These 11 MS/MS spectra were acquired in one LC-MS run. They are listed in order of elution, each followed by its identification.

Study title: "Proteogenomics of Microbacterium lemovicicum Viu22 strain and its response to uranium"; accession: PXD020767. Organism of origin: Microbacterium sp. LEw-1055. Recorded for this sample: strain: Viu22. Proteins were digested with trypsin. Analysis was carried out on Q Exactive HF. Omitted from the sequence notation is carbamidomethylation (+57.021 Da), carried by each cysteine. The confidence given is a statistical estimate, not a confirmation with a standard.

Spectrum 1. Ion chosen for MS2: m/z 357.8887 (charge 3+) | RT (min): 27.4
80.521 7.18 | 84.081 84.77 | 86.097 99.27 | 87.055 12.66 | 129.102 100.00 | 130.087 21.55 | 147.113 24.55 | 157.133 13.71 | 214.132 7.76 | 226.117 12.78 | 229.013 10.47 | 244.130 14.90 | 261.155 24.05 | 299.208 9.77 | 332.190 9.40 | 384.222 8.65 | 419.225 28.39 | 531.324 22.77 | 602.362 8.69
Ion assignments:
147.11,y1
261.16,y2
332.19,y3
419.23,y4
129.10,y1-H2O
130.09,y1-NH3
244.13,y2-NH3
299.21,int KLG
84.08,imm(K-NH3)
86.10,imm(L/I)
87.06,imm(N)
Ranking:
#1 VKLGGVVSANK: highly likely
Precursor error: -0.5 ppm

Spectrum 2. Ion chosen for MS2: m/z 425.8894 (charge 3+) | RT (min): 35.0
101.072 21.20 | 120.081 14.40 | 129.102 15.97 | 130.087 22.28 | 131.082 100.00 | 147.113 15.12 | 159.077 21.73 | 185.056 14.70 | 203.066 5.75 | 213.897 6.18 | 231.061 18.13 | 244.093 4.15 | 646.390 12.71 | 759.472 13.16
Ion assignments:
147.11,y1
646.39,y5
759.47,y6
159.08,b2
129.10,y1-H2O
130.09,y1-NH3
131.08,a2
203.07,int DD-CO
231.06,int DD
244.09,int DQ
101.07,imm(Q)
Ranking:
#1 SADDQITRLEK: highly likely
Precursor error: -0.2 ppm

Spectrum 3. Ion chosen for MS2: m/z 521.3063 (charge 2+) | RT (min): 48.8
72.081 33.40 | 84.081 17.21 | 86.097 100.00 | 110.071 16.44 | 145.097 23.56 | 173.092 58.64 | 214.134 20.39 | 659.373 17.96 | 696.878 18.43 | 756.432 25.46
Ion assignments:
659.37,y7
756.43,y8
173.09,b2
145.10,a2
86.10,imm(L/I)
Ranking:
#1 TALPGTLAAAR: highly likely
Precursor error: +0.2 ppm

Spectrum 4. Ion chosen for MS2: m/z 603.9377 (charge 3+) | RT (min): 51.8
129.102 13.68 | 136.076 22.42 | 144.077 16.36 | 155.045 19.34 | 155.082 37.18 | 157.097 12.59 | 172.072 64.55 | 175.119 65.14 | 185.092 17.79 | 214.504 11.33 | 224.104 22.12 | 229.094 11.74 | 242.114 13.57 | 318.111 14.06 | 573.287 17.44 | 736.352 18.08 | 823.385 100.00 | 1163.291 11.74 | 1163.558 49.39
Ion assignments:
175.12,y1
573.29,y4
736.35,y5
823.39,y6
1163.56,y10
172.07,b2
229.09,b3
155.05,b2-NH3
144.08,a2
155.08,int PG
224.10,int PGS-H2O
242.11,int PGS
318.11,int MAD
136.08,imm(Y)
Ranking:
#1 NGGTMADPGSVSYNFHR: highly likely
Precursor error: +0.7 ppm

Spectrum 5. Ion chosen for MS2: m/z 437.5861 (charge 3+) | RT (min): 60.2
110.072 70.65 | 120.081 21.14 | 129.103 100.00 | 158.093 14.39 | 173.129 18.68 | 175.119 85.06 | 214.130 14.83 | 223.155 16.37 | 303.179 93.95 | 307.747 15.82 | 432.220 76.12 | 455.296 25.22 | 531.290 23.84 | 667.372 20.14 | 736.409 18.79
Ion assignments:
175.12,y1
303.18,y2
432.22,y3
531.29,y4
455.30,b5
667.37,b7
158.09,y1-NH3
Ranking:
#1 GGVKLPDLVEQR: almost certain
Precursor error: +0.8 ppm

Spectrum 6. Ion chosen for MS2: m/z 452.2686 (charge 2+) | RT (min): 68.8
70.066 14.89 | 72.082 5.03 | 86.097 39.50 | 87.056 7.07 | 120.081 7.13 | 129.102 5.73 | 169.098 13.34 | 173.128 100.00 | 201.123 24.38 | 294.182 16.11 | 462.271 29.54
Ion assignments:
294.18,y2
462.27,y4
201.12,b2
129.10,y1-H2O
173.13,a2
169.10,int PA
70.07,imm(P)
86.10,imm(L/I)
120.08,imm(F)
Ranking:
#1 SLAGIPAFK: highly likely
Precursor error: +0.1 ppm

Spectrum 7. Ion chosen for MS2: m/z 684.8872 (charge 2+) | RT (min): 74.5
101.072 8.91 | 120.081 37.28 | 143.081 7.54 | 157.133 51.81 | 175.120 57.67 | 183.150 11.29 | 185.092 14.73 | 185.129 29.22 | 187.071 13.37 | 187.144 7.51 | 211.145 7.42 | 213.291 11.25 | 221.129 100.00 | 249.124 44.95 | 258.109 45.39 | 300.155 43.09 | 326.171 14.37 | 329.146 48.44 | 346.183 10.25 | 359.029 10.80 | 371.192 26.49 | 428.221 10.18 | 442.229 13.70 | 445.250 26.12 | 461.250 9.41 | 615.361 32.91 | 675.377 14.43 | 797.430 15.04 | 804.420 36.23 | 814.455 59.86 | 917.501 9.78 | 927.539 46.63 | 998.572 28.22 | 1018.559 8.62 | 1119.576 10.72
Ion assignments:
175.12,y1
346.18,y3
445.25,y4
615.36,y6
814.46,y8
927.54,y9
998.57,y10
185.13,b2
300.16,b3
371.19,b4
442.23,b5
428.22,y4-NH3
797.43,y8-NH3
157.13,a2
143.08,int AA
187.07,int DA
258.11,int DAA
101.07,imm(Q)
Ranking:
#1 ALDAAIQAAVVGNR: highly likely
Precursor error: +5.6 ppm
Probably co-isolated: TFTTLETLTNAR [z=2] - b2 249.12, y4 461.25, y6 675.38, y7 804.42, y8 917.50, y9 1018.56

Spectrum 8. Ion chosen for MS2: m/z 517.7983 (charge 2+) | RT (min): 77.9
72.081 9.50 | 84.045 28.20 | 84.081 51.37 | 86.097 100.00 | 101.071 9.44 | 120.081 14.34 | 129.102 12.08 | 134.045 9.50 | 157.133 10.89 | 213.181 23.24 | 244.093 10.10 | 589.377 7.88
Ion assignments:
134.05,y1
589.38,b5
244.09,y2-H2O
84.05,imm(Q-NH3)
84.08,imm(K-NH3)
86.10,imm(L/I)
101.07,imm(Q)
120.08,imm(F)
Ranking:
#1 KIFSILAQD: highly likely
Precursor error: +1.2 ppm

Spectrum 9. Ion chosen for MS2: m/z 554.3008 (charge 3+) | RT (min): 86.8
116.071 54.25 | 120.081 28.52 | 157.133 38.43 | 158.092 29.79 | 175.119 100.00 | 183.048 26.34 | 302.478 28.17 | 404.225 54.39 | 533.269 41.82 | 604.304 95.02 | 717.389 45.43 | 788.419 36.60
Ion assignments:
175.12,y1
404.23,y4
533.27,y5
604.30,y6
717.39,y7
788.42,y8
158.09,y1-NH3
Ranking:
#1 STTTANLAIALAETGAR: highly likely
Precursor error: +0.8 ppm

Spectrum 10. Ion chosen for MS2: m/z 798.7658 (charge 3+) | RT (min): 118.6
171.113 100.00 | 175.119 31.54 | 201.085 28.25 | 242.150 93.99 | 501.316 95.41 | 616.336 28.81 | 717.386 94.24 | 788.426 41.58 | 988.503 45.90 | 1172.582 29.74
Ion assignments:
175.12,y1
501.32,y5
616.34,y6
717.39,y7
788.43,y8
988.50,y10
171.11,b2
242.15,b3
201.09,int AE
Ranking:
#1 AVAVLQGAHLDALFAEATDAALAR: highly likely
Precursor error: +2.2 ppm

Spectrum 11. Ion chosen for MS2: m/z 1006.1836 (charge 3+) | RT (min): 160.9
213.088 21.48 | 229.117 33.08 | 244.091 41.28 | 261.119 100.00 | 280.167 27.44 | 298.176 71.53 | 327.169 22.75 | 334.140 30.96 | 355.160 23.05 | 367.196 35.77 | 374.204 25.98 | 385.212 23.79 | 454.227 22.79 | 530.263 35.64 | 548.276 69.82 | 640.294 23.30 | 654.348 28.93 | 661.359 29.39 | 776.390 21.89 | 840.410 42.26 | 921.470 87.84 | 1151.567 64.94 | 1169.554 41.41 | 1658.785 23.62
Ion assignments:
261.12,y2
374.20,y3
921.47,y8
298.18,b3
654.35,b6
840.41,b8
244.09,y2-NH3
280.17,b3-H2O
1151.57,b11-H2O
213.09,int PD
229.12,int DL
385.21,int PVTS
454.23,int PDLQ
548.28,int PVTSY
640.29,int PDLQGE
661.36,int PVTSYL
Ranking:
#1 ISPDLQGELDTISAGIIDGSIPVTSYLNQ: highly likely
Precursor error: +0.0 ppm